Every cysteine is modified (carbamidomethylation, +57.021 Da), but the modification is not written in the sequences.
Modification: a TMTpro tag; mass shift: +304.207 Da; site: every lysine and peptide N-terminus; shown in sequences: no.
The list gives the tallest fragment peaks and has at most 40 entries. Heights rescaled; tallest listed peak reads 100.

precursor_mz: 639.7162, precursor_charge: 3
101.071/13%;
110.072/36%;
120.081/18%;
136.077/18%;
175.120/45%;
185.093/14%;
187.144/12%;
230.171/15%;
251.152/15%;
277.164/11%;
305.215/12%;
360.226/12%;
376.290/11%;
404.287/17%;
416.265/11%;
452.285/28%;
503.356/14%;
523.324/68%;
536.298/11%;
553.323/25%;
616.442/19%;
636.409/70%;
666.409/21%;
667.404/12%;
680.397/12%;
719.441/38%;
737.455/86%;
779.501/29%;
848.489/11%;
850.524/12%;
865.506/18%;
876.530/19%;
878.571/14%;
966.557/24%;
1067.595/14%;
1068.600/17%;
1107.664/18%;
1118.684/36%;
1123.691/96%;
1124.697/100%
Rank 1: FALTLTTQALHIQR [high]
Modified residues: only the fixed ones | Share of listed intensity explained: 55% | Bond coverage: 11 of 13 | Species: Mus musculus | Neutral mass: 1916.127 Da | Stretches of unproven order: Q8-A9, I12-Q13
Fragment ions:
b(4): 737.455
b(3): 636.409
b(2): 523.324
y(1): 175.120
b(4)-H2O: 719.441
imm(H): 110.072
b(1): 452.285
y(4): 553.323
y(8): 966.557
y(5): 666.409
imm(F): 120.081
y(7): 865.506
y(9) isotope: 1068.600
internal LH: 251.152
y(9): 1067.595
imm(Q): 101.071
intact tag: 305.215
y(7)-NH3: 848.489
y(4)++: 277.164
y(4)-NH3: 536.298
y(3): 416.265
Further peaks fit a co-eluting peptide: VVLYVLNR (2+), giving b(2) 503.356, b(3) 616.442, b(4) 779.501, y(7) 876.530, b(5) 878.571

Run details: Source organism: Mus musculus. The sample: material: medial prefrontal cortex. The enzyme used for digestion was trypsin. The spectra were recorded on Orbitrap Fusion Lumos.